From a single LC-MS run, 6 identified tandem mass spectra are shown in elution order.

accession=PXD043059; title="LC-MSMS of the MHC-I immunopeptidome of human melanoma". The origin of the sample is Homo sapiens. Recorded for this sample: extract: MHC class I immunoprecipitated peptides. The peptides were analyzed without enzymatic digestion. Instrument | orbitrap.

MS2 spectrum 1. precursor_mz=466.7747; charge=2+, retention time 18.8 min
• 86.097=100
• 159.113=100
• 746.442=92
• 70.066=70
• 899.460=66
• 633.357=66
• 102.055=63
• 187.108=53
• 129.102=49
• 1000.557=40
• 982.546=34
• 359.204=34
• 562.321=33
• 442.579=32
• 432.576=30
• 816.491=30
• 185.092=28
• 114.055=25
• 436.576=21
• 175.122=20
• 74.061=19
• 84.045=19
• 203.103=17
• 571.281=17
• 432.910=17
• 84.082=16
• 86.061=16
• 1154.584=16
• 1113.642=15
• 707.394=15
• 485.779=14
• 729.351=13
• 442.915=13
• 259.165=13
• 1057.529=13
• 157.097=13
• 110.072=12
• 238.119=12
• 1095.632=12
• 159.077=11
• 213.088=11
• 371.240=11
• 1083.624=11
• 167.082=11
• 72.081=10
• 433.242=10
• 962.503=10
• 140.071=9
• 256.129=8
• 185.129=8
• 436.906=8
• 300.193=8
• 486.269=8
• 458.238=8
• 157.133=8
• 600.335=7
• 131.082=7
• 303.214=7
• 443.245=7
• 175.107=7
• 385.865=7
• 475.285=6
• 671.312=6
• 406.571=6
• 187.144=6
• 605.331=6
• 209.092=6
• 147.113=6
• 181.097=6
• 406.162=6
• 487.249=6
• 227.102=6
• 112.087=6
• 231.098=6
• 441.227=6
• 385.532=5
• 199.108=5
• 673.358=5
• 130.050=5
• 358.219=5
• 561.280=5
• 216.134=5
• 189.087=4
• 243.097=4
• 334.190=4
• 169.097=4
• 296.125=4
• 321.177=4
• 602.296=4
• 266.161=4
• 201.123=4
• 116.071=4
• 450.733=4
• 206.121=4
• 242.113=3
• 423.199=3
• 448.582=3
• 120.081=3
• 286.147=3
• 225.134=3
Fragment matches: 147.113 (y1), 475.285 (y4), 562.321 (y5), 633.357 (y6), 746.442 (y7), 187.108 (b2), 300.193 (b3), 129.102 (y1-H2O), 169.097 (b2-H2O), 159.113 (a2), 72.081 (immonium V), 84.045 (immonium E-H2O), 84.082 (immonium K-NH3), 86.097 (immonium L/I), 102.055 (immonium E)
Suggested sequence: SVIASAKEK (high)
Organism: Homo sapiens

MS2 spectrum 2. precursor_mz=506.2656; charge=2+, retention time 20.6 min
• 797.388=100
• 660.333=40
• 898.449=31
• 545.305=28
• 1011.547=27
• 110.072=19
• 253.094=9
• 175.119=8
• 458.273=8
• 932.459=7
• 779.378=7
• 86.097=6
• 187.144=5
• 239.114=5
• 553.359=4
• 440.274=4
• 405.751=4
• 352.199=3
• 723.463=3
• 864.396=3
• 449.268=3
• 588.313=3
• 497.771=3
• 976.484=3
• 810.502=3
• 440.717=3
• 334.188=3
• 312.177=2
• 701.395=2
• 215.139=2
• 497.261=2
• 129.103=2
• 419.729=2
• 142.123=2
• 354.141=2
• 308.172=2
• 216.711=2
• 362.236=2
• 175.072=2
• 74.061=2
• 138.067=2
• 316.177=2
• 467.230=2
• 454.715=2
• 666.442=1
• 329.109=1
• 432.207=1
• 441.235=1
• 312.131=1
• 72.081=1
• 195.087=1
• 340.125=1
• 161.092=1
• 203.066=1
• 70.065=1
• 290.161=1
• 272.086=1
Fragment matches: 175.119 (y1), 458.273 (y4), 545.305 (y5), 660.333 (y6), 797.388 (y7), 215.139 (b2), 352.199 (b3), 467.230 (b4), 779.378 (y7-H2O), 440.717 (y8-H2O++), 334.188 (b3-H2O), 187.144 (a2), 497.261 (prec-H2O++), 175.072 (int(DS-CO)), 203.066 (int(DS)), 239.114 (int(TH)), 253.094 (int(HD)), 340.125 (int(HDS)), 354.141 (int(THD)), 70.065 (immonium P), 72.081 (immonium V), 74.061 (immonium T), 86.097 (immonium L/I), 110.072 (immonium H)
Suggested sequence: LTHDSPSVR (very high)
Organism: Homo sapiens

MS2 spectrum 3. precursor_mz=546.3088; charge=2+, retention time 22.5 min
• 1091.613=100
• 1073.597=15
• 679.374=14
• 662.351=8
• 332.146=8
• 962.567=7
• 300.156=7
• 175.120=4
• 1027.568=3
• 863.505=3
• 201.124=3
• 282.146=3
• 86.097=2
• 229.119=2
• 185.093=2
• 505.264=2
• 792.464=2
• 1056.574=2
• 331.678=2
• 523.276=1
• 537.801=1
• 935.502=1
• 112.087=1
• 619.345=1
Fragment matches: 175.120 (y1), 679.374 (y5), 792.464 (y6), 863.505 (y7), 962.567 (y8), 229.119 (b2), 300.156 (b3), 662.351 (y5-NH3), 331.678 (y5-NH3++), 282.146 (b3-H2O), 201.124 (a2), 537.801 (prec-NH3++), 1091.613 (prec), 505.264 (int(PHNR)), 86.097 (immonium L/I), 112.087 (immonium R-NH3)
Suggested sequence: EVAIPHNRR (very high)
Organism: Homo sapiens

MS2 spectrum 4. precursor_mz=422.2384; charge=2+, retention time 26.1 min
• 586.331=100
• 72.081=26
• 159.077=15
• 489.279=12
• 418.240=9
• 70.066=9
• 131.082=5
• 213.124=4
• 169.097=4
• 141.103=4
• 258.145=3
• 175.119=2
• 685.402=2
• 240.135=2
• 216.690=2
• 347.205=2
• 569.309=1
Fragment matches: 175.119 (y1), 347.205 (y3), 418.240 (y4), 489.279 (y5), 586.331 (y6), 685.402 (y7), 159.077 (b2), 258.145 (b3), 569.309 (y6-NH3), 240.135 (b3-H2O), 131.082 (a2), 141.103 (int(PA-CO)), 169.097 (int(PA)), 70.066 (immonium P), 72.081 (immonium V)
Suggested sequence: SAVPAAATR (very high)
Organism: Homo sapiens

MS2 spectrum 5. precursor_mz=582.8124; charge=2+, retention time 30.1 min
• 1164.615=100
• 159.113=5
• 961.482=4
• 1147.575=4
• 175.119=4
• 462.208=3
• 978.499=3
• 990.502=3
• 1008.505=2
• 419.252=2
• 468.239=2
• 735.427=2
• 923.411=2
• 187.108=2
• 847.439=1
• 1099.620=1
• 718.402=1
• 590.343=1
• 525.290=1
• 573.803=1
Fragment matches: 175.119 (y1), 735.427 (y5), 187.108 (b2), 990.502 (b8), 590.343 (y4-NH3), 718.402 (y5-NH3), 847.439 (y6-NH3), 961.482 (y7-NH3), 159.113 (a2), 573.803 (prec-H2O++), 1164.615 (prec)
Suggested sequence: SVNEQYIRR (high)
Organism: Homo sapiens

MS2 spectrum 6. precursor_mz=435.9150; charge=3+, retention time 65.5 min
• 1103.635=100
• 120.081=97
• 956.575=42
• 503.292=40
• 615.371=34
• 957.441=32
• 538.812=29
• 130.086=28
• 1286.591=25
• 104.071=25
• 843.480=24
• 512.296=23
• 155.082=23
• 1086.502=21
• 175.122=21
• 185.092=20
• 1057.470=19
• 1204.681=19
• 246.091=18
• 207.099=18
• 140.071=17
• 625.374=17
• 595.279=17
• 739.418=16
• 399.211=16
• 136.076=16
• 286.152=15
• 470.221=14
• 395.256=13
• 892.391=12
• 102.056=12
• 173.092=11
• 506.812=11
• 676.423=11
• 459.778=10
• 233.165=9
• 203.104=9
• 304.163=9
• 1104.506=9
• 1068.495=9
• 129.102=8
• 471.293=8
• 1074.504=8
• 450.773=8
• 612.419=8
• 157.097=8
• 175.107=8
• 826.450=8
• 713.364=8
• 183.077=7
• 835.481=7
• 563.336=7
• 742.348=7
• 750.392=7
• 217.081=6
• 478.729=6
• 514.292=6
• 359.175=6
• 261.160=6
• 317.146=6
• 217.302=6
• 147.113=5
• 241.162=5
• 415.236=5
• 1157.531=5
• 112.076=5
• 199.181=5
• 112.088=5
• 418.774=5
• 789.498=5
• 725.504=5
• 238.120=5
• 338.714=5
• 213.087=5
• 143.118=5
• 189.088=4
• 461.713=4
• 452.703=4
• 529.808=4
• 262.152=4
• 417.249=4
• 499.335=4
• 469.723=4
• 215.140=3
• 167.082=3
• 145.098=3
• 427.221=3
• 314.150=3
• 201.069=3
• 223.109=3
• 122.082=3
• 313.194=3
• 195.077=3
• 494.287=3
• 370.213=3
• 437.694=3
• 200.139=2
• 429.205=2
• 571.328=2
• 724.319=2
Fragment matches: 175.122 (y1), 615.371 (y5), 843.480 (y7), 956.575 (y8), 1103.635 (y9), 1204.681 (y10), 203.104 (b2), 713.364 (y6-NH3), 826.450 (y7-NH3), 185.092 (b2-H2O), 175.107 (a2), 112.088 (immonium R-NH3), 120.081 (immonium F)
Suggested sequence: TTFLLDAVRNR (high)
Organism: Homo sapiens